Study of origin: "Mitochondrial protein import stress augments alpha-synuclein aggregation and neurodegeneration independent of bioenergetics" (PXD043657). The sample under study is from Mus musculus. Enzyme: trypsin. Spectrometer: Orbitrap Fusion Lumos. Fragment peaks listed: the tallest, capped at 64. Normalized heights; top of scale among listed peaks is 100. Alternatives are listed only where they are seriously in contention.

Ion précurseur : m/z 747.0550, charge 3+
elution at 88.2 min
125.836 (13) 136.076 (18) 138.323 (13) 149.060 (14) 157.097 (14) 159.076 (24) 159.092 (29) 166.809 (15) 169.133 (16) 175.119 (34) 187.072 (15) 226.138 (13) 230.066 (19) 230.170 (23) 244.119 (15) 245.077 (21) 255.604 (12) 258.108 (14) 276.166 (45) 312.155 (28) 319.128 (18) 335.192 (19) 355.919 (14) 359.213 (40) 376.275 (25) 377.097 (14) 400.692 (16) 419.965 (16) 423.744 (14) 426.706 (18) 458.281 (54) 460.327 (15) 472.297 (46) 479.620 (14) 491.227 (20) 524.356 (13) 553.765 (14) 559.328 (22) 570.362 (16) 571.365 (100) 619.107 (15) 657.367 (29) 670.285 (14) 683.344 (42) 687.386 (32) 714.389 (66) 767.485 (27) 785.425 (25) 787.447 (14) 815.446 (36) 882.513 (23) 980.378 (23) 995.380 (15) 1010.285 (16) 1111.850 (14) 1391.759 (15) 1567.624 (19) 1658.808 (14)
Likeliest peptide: [+229.1629]-EVLPVDADEEQAGPSGLQR (secure)
PTMs: a TMT 6/10/11-plex tag on the N-terminus
Molecular formula: C92[13C]4H156N25[15N]O35
Theoretical neutral mass: 2238.1331 Da
Precursor mass error: +4.5 ppm
Matched intensity: 33%
Backbone bonds with an ion: 9 of 18
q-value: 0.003
Source protein: F-box only protein 38 (Fbxo38, Q8BMI0)
Precursor neutral mass: 2238.143 Da
Residues whose order the peaks leave open: P4-V5, A7-Q11, P14-Q18
Peaks accounted for:
125.836 (13)[unknown] 136.076 (18)[unknown] 138.323 (13)[unknown] 149.060 (14)[unknown] 157.097 (14)[unknown] 159.076 (24)[unknown] 159.092 (29)[unknown] 166.809 (15)[unknown] 169.133 (16)[unknown] 175.119 (34)[y1] 187.072 (15)[unknown] 226.138 (13)[unknown] 230.066 (19)[unknown] 230.170 (23)[intact tag] 244.119 (15)[unknown] 245.077 (21)[unknown] 255.604 (12)[unknown] 258.108 (14)[unknown] 276.166 (45)[unknown] 312.155 (28)[internal PVD] 319.128 (18)[unknown] 335.192 (19)[unknown] 355.919 (14)[unknown] 359.213 (40)[b1] 376.275 (25)[unknown] 377.097 (14)[unknown] 400.692 (16)[unknown] 419.965 (16)[unknown] 423.744 (14)[unknown] 426.706 (18)[unknown] 458.281 (54)[b2] 460.327 (15)[unknown] 472.297 (46)[unknown] 479.620 (14)[unknown] 491.227 (20)[unknown] 524.356 (13)[unknown] 553.765 (14)[unknown] 559.328 (22)[unknown] 570.362 (16)[unknown] 571.365 (100)[b3] 619.107 (15)[unknown] 657.367 (29)[y6] 670.285 (14)[unknown] 683.344 (42)[unknown] 687.386 (32)[unknown] 714.389 (66)[y7] 767.485 (27)[b5] 785.425 (25)[y8] 787.447 (14)[unknown] 815.446 (36)[unknown] 882.513 (23)[b6] 980.378 (23)[unknown] 995.380 (15)[unknown] 1010.285 (16)[unknown] 1111.850 (14)[unknown] 1391.759 (15)[unknown] 1567.624 (19)[unknown] 1658.808 (14)[unknown]